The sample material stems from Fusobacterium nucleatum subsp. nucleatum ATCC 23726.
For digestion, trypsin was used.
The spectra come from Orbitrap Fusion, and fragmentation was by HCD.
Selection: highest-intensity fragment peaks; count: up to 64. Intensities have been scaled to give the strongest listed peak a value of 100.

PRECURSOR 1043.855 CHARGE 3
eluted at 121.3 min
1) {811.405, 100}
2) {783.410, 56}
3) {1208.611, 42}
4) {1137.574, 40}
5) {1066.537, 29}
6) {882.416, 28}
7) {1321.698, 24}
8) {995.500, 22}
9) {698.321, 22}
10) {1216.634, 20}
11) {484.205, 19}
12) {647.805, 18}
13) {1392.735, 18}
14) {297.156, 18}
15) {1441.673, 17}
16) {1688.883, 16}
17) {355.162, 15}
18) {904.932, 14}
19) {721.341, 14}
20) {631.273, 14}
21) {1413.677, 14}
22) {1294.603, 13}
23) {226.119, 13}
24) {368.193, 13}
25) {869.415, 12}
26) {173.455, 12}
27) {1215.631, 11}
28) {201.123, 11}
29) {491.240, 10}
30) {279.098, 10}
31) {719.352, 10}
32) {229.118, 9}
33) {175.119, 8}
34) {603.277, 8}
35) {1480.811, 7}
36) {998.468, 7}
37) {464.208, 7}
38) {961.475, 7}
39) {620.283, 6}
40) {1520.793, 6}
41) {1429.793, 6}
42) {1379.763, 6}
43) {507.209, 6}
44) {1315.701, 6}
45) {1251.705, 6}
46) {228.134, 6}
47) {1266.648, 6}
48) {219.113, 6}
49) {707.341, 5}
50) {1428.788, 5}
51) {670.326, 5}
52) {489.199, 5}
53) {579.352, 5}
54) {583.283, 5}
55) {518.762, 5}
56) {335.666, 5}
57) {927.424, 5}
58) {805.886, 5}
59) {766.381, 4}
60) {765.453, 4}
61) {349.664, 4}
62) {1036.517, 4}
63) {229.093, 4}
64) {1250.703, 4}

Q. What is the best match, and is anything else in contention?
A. RFC[Carbamidomethyl]PHIPQEEFPAQALAAAIYVEC[Carbamidomethyl]GVR - 99%

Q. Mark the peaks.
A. 811.405 b6, 783.410 a6, 1208.611 y11, 1137.574 y10, 1066.537 y9, 882.416 y7, 1321.698 y12, 995.500 y8, 698.321 b5, 484.205 internal PQEE, 647.805 b10^2+, 1392.735 y13, 297.156 internal PAQ, 1441.673 b11, 1688.883 y16, 355.162 internal PQE, 904.932 b15^2+, 721.341 b11^2+, 631.273 internal PQEEF, 1413.677 a11, 1294.603 b10, 226.119 internal PQ, 368.193 internal PAQA, 869.415 b14^2+, 201.123 internal VE-28, 491.240 y4, 719.352 y6, 229.118 internal VE, 175.119 y1, 464.208 b3, 961.475 b16^2+, 620.283 y5, 1520.793 y14, 670.326 a5, 583.283 b9^2+, 518.762 b8^2+, 349.664 b5^2+, 1036.517 b8

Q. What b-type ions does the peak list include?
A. b3, b5, b6, b8, b9, b10, b11, b14, b15 and b16.

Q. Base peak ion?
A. m/z 811.405 is identified as b6, representing the first 6 residues (RFCPHI), charge 1+.

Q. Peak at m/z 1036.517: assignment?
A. m/z 1036.517 is identified as b8, representing the first 8 residues (RFCPHIPQ), charge 1+.

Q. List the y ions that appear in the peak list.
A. y1, y4, y5, y6, y7, y8, y9, y10, y11, y12, y13, y14 and y16.